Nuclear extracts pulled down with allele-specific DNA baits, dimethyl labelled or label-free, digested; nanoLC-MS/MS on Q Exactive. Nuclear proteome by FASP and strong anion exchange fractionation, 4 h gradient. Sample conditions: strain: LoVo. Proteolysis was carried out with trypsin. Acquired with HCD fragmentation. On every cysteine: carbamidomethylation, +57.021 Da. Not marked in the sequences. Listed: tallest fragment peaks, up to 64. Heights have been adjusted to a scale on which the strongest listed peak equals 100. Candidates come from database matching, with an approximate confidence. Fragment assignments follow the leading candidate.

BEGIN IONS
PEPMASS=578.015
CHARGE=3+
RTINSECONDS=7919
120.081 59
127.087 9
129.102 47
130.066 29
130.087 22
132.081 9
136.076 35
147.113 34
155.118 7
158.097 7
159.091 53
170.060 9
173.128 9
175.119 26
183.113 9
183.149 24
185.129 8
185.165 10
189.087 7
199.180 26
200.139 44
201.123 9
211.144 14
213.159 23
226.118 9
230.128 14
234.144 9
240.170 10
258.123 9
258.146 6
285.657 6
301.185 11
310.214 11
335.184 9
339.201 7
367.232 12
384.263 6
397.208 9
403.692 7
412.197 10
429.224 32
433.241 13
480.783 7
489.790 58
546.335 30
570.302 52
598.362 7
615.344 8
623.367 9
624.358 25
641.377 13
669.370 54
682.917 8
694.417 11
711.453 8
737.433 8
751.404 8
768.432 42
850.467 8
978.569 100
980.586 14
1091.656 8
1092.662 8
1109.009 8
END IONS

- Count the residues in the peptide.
  A total of 15 residues.

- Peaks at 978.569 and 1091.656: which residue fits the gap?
  The gap is 113.087, which matches leucine or isoleucine (L/I), residue mass 113.084.

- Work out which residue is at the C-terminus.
  K = lysine.

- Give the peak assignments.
  y1 +K at 147.113, y4 +SAQ at 433.241, y5 +H at 570.302, y5++ at 285.657, y6 +V at 669.370, y6++ at 335.184, y7 +V at 768.432, y9 +PL at 978.569, y9++ at 489.790, y10 +I at 1091.656, y10++ at 546.335, b3 +(carb)-WAK at 429.224, b5 +LV at 641.377, y1-H2O at 129.102, y1-NH3 at 130.087, y2-NH3 at 258.146, y7-NH3 at 751.404, y9-H2O++ at 480.783, b3-NH3 at 412.197, b5-H2O at 623.367, b5-NH3 at 624.358, b6-NH3 at 737.433, IP-CO internal at 183.149, LV-CO internal at 185.165, AK internal at 200.139, IP internal at 211.144, LV internal at 213.159, VIP internal at 310.214, immonium W at 159.091, y10 13C at 1092.662

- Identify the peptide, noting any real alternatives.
  (carb)-WAKLVIPLVVHSAQK
Est. probability: 98%
Other contenders: none